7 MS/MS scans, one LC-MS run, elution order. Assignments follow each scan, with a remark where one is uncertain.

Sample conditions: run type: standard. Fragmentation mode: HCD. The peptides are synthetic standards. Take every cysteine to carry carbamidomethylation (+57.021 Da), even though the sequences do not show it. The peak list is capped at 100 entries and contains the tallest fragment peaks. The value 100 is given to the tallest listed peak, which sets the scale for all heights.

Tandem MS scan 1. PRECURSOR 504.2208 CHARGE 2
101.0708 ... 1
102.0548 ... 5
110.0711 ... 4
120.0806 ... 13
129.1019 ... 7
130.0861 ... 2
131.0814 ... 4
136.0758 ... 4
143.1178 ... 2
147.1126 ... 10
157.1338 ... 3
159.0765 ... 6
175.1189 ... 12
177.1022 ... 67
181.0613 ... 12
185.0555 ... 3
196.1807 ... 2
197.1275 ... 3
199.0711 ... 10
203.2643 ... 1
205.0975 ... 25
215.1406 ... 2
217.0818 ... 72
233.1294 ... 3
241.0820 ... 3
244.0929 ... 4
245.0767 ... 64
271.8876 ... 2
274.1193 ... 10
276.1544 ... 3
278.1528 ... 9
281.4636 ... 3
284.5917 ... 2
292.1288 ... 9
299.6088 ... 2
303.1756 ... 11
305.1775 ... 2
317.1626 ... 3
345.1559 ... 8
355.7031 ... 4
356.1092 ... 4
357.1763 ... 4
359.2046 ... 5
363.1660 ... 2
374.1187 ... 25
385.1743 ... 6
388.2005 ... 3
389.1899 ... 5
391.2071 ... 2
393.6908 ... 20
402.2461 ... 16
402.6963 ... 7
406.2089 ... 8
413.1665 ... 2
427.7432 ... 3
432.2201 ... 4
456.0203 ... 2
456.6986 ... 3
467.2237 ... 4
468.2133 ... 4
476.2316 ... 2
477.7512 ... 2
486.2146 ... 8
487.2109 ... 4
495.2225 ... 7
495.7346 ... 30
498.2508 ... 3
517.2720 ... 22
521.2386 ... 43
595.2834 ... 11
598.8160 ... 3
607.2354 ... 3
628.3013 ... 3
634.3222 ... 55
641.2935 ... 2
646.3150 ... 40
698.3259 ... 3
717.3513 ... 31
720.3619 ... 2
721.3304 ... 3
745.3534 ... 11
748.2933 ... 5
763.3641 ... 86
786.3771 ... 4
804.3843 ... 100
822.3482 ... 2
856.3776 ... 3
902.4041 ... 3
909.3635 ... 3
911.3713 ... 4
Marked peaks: 147.1126 [y1 +K], 278.1528 [y2 +M], 406.2089 [y3 +Q], 521.2386 [y4 +D], 634.3222 [y5 +I], 763.3641 [y6 +E], 245.0767 [b2 +DE], 374.1187 [b3 +E], 129.1019 [y1-H2O], 130.0861 [y1-NH3], 388.2005 [y3-H2O], 745.3534 [y6-H2O], 356.1092 [b3-H2O], 217.0818 [a2], 357.1763 [int(IDQ)], 101.0708 [immonium Q], 102.0548 [immonium E]
Proposed peptides:
1) DEEIDQMK (high)
Likely interfering peptide: GFSAEDVQR, 2+, precursor 504.74. Ions: 175.1189 [y1], 205.0975 [b2], 292.1288 [b3], 303.1756 [y2], 363.1660 [b4], 402.2461 [y3], 517.2720 [y4], 607.2354 [b6], 646.3150 [y5], 717.3513 [y6], 804.3843 [y7]

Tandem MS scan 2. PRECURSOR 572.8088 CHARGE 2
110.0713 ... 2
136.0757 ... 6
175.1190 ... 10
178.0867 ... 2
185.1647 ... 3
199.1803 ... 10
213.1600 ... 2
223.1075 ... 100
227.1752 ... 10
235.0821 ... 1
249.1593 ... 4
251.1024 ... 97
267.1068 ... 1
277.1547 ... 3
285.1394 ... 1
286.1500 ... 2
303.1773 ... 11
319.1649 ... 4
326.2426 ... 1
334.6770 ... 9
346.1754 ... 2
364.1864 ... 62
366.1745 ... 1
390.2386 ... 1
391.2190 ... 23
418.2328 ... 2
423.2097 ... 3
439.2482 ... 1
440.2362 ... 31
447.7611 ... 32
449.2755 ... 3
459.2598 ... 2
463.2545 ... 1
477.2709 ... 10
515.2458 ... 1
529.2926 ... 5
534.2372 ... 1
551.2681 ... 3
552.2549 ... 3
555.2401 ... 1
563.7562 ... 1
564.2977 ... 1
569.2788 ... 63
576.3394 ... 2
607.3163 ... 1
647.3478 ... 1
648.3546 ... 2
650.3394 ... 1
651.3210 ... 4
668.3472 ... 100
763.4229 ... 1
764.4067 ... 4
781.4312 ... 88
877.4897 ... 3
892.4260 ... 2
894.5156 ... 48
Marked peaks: 175.1190 [y1 +R], 303.1773 [y2 +Q], 440.2362 [y3 +H], 569.2788 [y4 +E], 285.1394 [y4^2+], 668.3472 [y5 +V], 334.6770 [y5^2+], 781.4312 [y6 +L], 391.2190 [y6^2+], 894.5156 [y7 +L], 447.7611 [y7^2+], 529.2926 [y8^2+ +Y], 251.1024 [b2 +SY], 364.1864 [b3 +L], 477.2709 [b4 +L], 576.3394 [b5 +V], 286.1500 [y2-NH3], 423.2097 [y3-NH3], 551.2681 [y4-H2O], 552.2549 [y4-NH3], 650.3394 [y5-H2O], 651.3210 [y5-NH3], 763.4229 [y6-H2O], 764.4067 [y6-NH3], 877.4897 [y7-NH3], 439.2482 [y7-NH3^2+], 346.1754 [b3-H2O], 459.2598 [b4-H2O], 223.1075 [a2], 449.2755 [a4], 564.2977 [parent-NH3^2+], 185.1647 [int(LV-CO)], 199.1803 [int(LL-CO)], 213.1600 [int(LV)], 227.1752 [int(LL)], 249.1593 [int(YL-CO)], 267.1068 [int(EH)], 277.1547 [int(YL)], 326.2426 [int(LLV)], 366.1745 [int(VEH)], 390.2386 [int(YLL)], 110.0713 [immonium H], 136.0757 [immonium Y]
Proposed peptides:
1) SYLLVEHQR (high)

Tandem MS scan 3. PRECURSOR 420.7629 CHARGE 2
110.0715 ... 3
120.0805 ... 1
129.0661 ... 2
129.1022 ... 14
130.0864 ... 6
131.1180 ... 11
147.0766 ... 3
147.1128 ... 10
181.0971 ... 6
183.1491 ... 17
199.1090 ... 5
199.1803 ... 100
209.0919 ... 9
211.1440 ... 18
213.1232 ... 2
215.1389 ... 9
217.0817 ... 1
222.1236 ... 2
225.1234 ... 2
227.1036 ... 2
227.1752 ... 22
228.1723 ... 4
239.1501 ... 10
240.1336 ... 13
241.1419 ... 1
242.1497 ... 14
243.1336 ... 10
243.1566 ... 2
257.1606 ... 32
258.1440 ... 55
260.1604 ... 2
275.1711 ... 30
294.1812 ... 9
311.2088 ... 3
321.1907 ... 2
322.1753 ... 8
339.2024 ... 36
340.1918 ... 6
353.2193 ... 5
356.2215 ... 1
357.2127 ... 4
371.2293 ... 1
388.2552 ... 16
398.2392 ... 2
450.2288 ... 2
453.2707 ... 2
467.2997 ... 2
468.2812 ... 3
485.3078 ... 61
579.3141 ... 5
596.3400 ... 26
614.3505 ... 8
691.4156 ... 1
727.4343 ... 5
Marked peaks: 147.1128 [y1 +K], 275.1711 [y2 +Q], 388.2552 [y3 +L], 485.3078 [y4 +P], 243.1566 [y4^2+], 614.3505 [y5 +E], 727.4343 [y6 +L], 227.1752 [b2 +LL], 356.2215 [b3 +E], 453.2707 [b4 +P], 129.1022 [y1-H2O], 130.0864 [y1-NH3], 257.1606 [y2-H2O], 258.1440 [y2-NH3], 371.2293 [y3-NH3], 467.2997 [y4-H2O], 468.2812 [y4-NH3], 596.3400 [y5-H2O], 199.1803 [a2], 183.1491 [int(PL-CO)], 199.1090 [int(EP-CO)], 209.0919 [int(EP-H2O)], 211.1440 [int(PL)], 215.1389 [int(LE-CO)], 225.1234 [int(LE-H2O)], 227.1036 [int(EP)], 242.1497 [int(LQ)], 243.1336 [int(LE)], 339.2024 [int(PLQ)]
Proposed peptides:
1) LLEPLQK (high)

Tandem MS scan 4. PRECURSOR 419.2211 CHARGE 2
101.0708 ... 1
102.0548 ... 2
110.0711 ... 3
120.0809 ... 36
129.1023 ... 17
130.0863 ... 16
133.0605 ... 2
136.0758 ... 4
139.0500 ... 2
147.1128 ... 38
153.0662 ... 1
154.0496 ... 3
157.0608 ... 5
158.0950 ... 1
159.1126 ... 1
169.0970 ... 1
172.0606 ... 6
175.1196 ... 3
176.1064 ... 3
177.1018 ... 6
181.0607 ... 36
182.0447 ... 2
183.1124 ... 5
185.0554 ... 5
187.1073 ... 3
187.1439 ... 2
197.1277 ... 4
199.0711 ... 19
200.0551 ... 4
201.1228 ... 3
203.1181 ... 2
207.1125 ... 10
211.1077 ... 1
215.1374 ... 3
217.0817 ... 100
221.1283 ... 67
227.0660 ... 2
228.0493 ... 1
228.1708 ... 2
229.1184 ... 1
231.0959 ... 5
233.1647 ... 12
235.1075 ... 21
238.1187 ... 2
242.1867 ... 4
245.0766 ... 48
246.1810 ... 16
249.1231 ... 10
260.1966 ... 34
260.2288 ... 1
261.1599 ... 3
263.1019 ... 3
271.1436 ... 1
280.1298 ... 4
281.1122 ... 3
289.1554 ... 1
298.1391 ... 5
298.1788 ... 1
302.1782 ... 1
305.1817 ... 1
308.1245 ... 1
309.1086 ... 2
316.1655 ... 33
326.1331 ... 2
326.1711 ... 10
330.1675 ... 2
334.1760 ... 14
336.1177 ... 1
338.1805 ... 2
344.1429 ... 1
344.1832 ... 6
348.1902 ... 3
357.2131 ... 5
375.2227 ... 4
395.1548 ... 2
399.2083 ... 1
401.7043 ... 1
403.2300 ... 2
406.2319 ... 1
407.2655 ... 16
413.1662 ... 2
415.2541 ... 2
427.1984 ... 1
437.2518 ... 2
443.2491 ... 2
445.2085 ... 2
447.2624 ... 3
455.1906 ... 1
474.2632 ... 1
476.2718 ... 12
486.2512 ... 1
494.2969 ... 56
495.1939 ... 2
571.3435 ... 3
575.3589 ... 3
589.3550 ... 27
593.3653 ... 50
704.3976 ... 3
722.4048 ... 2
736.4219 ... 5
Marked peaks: 147.1128 [y1 +K], 260.1966 [y2 +I], 407.2655 [y3 +F], 494.2969 [y4 +S], 593.3653 [y5 +V], 722.4048 [y6 +E], 245.0766 [b2 +DE], 344.1429 [b3 +V], 129.1023 [y1-H2O], 130.0863 [y1-NH3], 242.1867 [y2-H2O], 575.3589 [y5-H2O], 704.3976 [y6-H2O], 227.0660 [b2-H2O], 326.1331 [b3-H2O], 413.1662 [b4-H2O], 217.0817 [a2], 159.1126 [int(VS-CO)], 169.0970 [int(VS-H2O)], 187.1073 [int(VS)], 201.1228 [int(EV-CO)], 207.1125 [int(SF-CO)], 211.1077 [int(EV-H2O)], 229.1184 [int(EV)], 233.1647 [int(FI-CO)], 235.1075 [int(SF)], 261.1599 [int(FI)], 316.1655 [int(VSF-H2O)], 334.1760 [int(VSF)], 348.1902 [int(SFI)], 447.2624 [int(VSFI)], 102.0548 [immonium E], 120.0809 [immonium F]
Proposed peptides:
1) DEVSFIK (high)
Likely interfering peptide: TFLTEVK, 2+, precursor 419.24. Ions: 246.1810 [y2], 249.1231 [b2], 375.2227 [y3], 476.2718 [y4], 589.3550 [y5], 736.4219 [y6]

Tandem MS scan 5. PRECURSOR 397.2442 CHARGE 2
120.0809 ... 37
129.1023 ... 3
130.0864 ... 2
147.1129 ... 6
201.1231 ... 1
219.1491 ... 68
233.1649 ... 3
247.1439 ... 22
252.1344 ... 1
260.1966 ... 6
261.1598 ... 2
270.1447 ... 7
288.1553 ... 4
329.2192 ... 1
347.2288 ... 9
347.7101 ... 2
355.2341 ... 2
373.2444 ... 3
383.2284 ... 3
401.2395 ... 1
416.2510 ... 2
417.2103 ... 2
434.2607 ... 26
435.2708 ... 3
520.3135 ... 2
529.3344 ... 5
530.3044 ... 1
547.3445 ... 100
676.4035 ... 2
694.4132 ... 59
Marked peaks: 147.1129 [y1 +K], 260.1966 [y2 +L], 347.2288 [y3 +S], 434.2607 [y4 +S], 547.3445 [y5 +L], 694.4132 [y6 +F], 347.7101 [y6^2+], 247.1439 [b2 +VF], 129.1023 [y1-H2O], 130.0864 [y1-NH3], 329.2192 [y3-H2O], 416.2510 [y4-H2O], 529.3344 [y5-H2O], 676.4035 [y6-H2O], 219.1491 [a2], 201.1231 [int(LS)], 233.1649 [int(FL-CO)], 261.1598 [int(FL)], 270.1447 [int(LSS-H2O)], 288.1553 [int(LSS)], 401.2395 [int(LSSL)], 120.0809 [immonium F]
Proposed peptides:
1) VFLSSLK (high)

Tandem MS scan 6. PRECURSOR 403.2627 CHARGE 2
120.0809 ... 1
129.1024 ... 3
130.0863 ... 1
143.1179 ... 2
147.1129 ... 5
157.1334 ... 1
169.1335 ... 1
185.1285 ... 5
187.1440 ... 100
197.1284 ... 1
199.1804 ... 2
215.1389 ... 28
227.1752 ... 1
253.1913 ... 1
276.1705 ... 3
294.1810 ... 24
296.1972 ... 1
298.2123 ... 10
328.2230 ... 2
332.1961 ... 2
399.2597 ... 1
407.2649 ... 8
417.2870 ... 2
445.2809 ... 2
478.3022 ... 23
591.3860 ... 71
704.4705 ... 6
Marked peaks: 147.1129 [y1 +K], 294.1810 [y2 +F], 407.2649 [y3 +I], 478.3022 [y4 +A], 591.3860 [y5 +I], 296.1972 [y5^2+], 704.4705 [y6 +L], 215.1389 [b2 +TL], 328.2230 [b3 +I], 399.2597 [b4 +A], 129.1024 [y1-H2O], 130.0863 [y1-NH3], 276.1705 [y2-H2O], 197.1284 [b2-H2O], 187.1440 [a2], 157.1334 [int(IA-CO)], 185.1285 [int(IA)], 199.1804 [int(LI-CO)], 227.1752 [int(LI)], 298.2123 [int(LIA)], 332.1961 [int(AIF)], 445.2809 [int(IAIF)], 120.0809 [immonium F]
Proposed peptides:
1) TLIAIFK (high)

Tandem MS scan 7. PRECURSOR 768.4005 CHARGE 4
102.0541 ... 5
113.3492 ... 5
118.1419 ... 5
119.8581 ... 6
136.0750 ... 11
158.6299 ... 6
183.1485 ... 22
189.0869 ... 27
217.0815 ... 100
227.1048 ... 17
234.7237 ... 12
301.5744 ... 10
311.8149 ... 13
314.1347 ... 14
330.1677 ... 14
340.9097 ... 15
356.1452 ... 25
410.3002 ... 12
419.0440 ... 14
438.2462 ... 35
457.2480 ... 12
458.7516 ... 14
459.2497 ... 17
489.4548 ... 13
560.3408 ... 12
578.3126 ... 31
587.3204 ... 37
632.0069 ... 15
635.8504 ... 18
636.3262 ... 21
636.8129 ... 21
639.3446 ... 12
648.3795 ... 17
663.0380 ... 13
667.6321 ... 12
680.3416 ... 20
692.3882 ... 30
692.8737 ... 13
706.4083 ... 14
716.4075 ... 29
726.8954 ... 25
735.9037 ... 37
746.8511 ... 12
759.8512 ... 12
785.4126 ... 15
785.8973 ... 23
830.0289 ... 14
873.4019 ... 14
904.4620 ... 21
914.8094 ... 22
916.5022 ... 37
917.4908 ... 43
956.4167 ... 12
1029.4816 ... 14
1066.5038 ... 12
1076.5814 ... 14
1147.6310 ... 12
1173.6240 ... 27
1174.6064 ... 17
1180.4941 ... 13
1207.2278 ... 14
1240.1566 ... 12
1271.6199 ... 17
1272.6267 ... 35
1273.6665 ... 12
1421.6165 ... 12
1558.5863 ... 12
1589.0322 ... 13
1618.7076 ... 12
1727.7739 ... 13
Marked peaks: 438.2462 [y4], 648.3795 [y6 +PL], 916.5022 [y9 +PNG], 458.7516 [y9^2+], 1174.6064 [y11 +EE], 1271.6199 [y12 +P], 636.3262 [y12^2+], 217.0815 [b2 +SE], 330.1677 [b3 +L], 189.0869 [a2], 314.1347 [int(SPE)], 356.1452 [int(PEE)], 102.0541 [immonium E]
Proposed peptides:
1) SELPPSLALHPSTTAPLSPEEPNGPLPGHK (low)